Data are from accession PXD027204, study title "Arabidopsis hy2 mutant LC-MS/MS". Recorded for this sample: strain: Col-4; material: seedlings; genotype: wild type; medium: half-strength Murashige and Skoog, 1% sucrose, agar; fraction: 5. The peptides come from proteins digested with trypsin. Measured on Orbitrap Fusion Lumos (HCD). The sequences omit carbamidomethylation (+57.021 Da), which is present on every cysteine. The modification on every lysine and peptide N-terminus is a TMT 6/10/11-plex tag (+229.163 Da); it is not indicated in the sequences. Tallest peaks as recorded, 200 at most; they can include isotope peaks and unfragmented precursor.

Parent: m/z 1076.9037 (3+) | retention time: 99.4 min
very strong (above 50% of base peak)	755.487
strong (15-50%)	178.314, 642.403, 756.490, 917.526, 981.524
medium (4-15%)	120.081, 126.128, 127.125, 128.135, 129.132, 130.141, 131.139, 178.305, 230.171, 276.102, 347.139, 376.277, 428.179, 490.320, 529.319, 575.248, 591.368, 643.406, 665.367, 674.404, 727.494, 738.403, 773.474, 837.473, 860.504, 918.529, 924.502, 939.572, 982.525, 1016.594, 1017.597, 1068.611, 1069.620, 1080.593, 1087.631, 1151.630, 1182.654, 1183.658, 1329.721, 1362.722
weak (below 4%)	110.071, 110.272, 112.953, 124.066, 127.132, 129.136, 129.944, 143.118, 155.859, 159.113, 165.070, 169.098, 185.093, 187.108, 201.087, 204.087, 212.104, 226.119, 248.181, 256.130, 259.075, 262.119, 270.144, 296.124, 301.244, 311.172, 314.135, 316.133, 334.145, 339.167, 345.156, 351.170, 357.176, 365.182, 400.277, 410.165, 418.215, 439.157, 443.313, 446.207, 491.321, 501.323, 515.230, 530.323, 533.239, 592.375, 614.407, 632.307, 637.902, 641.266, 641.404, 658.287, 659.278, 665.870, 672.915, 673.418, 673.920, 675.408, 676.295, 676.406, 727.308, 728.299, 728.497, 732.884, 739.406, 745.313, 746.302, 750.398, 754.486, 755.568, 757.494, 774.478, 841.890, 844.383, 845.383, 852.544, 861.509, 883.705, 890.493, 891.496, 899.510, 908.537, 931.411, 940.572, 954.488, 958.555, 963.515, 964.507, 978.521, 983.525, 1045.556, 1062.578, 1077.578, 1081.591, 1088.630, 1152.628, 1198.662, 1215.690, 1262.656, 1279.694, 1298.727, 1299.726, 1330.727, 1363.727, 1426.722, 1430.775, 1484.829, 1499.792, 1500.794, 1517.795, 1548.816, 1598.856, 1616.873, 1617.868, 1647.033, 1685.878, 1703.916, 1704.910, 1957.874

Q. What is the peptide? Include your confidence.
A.
1. GLELIPSENFTSVSVM[Oxidation]QAVGSVM[Oxidation]TNK (0.99)

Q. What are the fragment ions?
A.
- b5, 755.487
- b4, 642.403
- y7-CH4SO, 917.526
- b5 M+1, 756.490
- y7, 981.524
- y8-CH4SO, 1016.594
- y3, 591.368
- b3, 529.319
- y4-CH4SO, 674.404
- cleaved tag, 230.171
- y1, 376.277
- y7-CH4SO M+1, 918.529
- y4, 738.403
- internal M[Oxidation]Q, 276.102
- internal PSEN, 428.179
- b9, 1182.654
- y8, 1080.593
- b4 M+1, 643.406
- y2, 490.320
- internal M[Oxidation]QA, 347.139
- y9-CH4SO, 1087.631
- y6-CH4SO, 860.504
- a5, 727.494
- b8, 1068.611
- y7 M+1, 982.525
- y6, 924.502
- reporter, 131.139
- reporter, 129.132
- reporter, 128.135
- y8-CH4SO M+1, 1017.597
- y5-CH4SO, 773.474
- internal PSENF, 575.248
- y9, 1151.630
- immonium F, 120.081
- reporter, 130.141
- b10, 1329.721
- b8 M+1, 1069.620
- reporter, 127.125
- reporter, 126.128
- b9 M+1, 1183.658
- y11-CH4SO, 1362.722
- b7, 939.572
- y5, 837.473
- b11, 1430.775
- b12-NH3, 1500.794
- a4, 614.407
- internal VM[Oxidation]QA, 446.207
- b12, 1517.795
- b13, 1616.873
- y9-CH4SO M+1, 1088.630
- y10-CH4SO, 1215.690
- b10 M+1, 1330.727
- y8 M+1, 1081.591
- b2, 400.277
- internal PSENFT, 676.295
- b12-H2O, 1499.792
- b3 M+1, 530.323
- y5-CH4SO M+1, 774.478
- internal SVM[Oxidation], 334.145
- y9 M+1, 1152.628
- b13-H2O, 1598.856
- y10, 1279.694
- y10-NH3, 1262.656
- b13 M+1, 1617.868
- y11, 1426.722
- y7 M+2, 983.525
- internal PSE-H2O, 296.124
- y7-H2O, 963.515
- b5 M+2, 757.494
- a5 M+1, 728.497
- y3 M+1, 592.375
- y11-CH4SO M+1, 1363.727
- a3, 501.323
- b7 M+1, 940.572
- b14, 1703.916
- y4 M+1, 739.406
- y7-NH3, 964.507
- y4-CH4SO M+1, 675.408
- internal PSE, 314.135
- internal SV, 187.108
- y6-CH4SO M+1, 861.509
- b14 M+1, 1704.910
- internal SVM[Oxidation]-H2O, 316.133
- y2 M+1, 491.321
- b6, 852.544
- y8-H2O, 1062.578
- internal NF, 262.119
- y4-CH4SO M+2, 676.406
- internal SV-CO, 159.113
- internal PS, 185.093
- internal SV-H2O, 169.098
- reporter, 127.132
- reporter, 129.136

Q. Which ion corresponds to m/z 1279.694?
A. The peak at m/z 1279.694 comes from y10, that is, the last 10 residues (QAVGSVMTNK), charge 1+.